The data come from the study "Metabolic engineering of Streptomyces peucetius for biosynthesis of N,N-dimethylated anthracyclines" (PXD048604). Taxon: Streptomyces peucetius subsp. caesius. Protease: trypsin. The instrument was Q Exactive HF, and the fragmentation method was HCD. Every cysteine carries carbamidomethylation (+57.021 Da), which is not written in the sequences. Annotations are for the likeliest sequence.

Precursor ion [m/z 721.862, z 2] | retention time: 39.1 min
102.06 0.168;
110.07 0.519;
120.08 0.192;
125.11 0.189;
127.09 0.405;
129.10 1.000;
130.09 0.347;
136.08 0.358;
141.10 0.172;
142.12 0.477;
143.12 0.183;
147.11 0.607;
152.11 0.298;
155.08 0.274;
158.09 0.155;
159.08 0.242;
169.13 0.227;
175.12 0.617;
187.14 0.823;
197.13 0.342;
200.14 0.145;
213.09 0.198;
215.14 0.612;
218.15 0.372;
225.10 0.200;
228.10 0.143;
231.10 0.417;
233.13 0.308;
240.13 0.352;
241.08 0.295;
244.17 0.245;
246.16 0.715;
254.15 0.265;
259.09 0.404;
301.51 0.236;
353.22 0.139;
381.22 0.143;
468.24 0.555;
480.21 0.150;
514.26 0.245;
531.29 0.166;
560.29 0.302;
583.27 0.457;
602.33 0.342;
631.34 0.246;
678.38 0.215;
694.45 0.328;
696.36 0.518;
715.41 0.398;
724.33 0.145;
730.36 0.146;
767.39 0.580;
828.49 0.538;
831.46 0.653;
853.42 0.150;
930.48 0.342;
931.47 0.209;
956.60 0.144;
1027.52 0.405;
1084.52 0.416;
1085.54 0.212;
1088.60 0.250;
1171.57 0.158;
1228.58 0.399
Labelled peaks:
mz,ion
129.10,y1-H2O+
187.14,a2+
215.14,b2+
147.11,y1+
767.39,y7+
468.24,y4+
696.36,y6+
583.27,y5+
1084.52,y10+
1027.52,y9+
1228.58,y12+
218.15,y2+
136.08,immonium Y
130.09,y1-NH3+
197.13,b2-H2O+
254.15,b3-H2O+
514.26,y9++
244.17,a3+
1171.57,y11+
200.14,y2-H2O+
381.22,y3+
Top candidate: LTGSGPYALDSYAK
Posterior probability: 99%
PTMs: none
Matched intensity: 42%
Bond coverage: 11 of 13
Neutral mass: 1441.709 Da
Residues the ladder does not order: L1-T2, P6-Y7